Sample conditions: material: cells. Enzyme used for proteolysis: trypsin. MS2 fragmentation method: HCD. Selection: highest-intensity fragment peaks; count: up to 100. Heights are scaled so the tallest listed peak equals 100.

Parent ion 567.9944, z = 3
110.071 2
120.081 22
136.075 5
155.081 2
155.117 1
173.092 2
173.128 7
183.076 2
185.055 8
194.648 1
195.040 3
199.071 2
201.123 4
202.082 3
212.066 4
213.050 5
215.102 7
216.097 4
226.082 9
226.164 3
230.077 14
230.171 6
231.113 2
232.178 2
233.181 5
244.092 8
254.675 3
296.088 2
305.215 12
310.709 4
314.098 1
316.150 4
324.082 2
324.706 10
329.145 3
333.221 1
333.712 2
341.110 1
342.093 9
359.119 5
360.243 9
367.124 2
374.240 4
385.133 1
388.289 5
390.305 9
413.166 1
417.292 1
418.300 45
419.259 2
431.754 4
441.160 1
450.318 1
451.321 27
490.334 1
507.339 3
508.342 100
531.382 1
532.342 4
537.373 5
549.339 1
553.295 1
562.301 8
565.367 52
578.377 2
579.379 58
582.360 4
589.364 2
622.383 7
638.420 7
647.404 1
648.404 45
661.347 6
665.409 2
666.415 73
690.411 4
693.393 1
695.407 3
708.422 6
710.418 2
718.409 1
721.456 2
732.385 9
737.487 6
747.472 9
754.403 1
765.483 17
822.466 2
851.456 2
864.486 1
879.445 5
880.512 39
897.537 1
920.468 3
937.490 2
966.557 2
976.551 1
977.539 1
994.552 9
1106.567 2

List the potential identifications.
[TMTpro]-LFTVDNEAGK[TMTpro] (near certain, 99%)

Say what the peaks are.
451.321 y1; 226.164 y1^2+; 508.342 y2; 254.675 y2^2+; 579.379 y3; 708.422 y4; 822.466 y5; 937.490 y6; 418.300 b1; 565.367 b2; 666.415 b3; 765.483 b4; 880.512 b5; 994.552 b6; 490.334 y2-H2O; 690.411 y4-H2O; 920.468 y6-NH3; 648.404 b3-H2O; 747.472 b4-H2O; 976.551 b6-H2O; 1106.567 b7-NH3; 390.305 a1; 537.373 a2; 638.420 a3; 737.487 a4; 966.557 a6; 173.128 internal TV-CO; 201.123 internal TV; 202.082 internal DN-CO; 215.102 internal VD; 216.097 internal NE-CO; 226.082 internal NE-H2O; 230.077 internal DN; 244.092 internal NE; 316.150 internal TVD; 329.145 internal VDN; 341.110 internal DNE-H2O; 359.119 internal DNE; 120.081 F immonium; 305.215 tag ion